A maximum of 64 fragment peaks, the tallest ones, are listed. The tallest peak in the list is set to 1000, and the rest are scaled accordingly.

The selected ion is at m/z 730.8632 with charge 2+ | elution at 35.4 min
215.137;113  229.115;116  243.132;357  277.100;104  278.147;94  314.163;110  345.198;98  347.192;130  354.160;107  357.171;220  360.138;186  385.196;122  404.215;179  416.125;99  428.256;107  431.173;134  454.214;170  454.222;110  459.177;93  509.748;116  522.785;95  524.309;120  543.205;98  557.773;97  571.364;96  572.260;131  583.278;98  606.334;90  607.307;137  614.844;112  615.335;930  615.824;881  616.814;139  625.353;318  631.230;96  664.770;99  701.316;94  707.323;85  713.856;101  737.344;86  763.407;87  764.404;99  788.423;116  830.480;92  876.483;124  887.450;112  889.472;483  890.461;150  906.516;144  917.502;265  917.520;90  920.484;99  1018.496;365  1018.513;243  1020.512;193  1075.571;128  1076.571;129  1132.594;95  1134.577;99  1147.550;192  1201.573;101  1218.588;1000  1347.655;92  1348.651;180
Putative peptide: IEAEETYTITYK, very high, 99%
Modifications: none
Elemental formula: C66H101N13O24
Calculated monoisotopic mass: 1459.7082 Da
Intensity explained: 31%
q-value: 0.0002
Protein's organism: Candidatus Lokiarchaeum
Order not fixed by the main ion series: I9-K12
Fragment assignments: a2 215.14; b2 243.13; EET internal 360.14; EAEE internal 459.18; y4 524.31; b5 572.26; y5 625.35; y6 788.42; y7 889.47; y8 1018.51; y9 1147.55; y10-NH3 1201.57; y10 1218.59; y11 1347.66

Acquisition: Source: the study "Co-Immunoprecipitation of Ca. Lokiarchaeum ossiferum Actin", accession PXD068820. Taxonomy: Candidatus Lokiarchaeum ossiferum. Sample conditions: material: formaldehyde-crosslinked cell lysate; treatment: anti-Lokiactin antibody pull-down; extract: immunoprecipitation, on-bead digest. The digesting enzyme was trypsin. The instrument was timsTOF HT.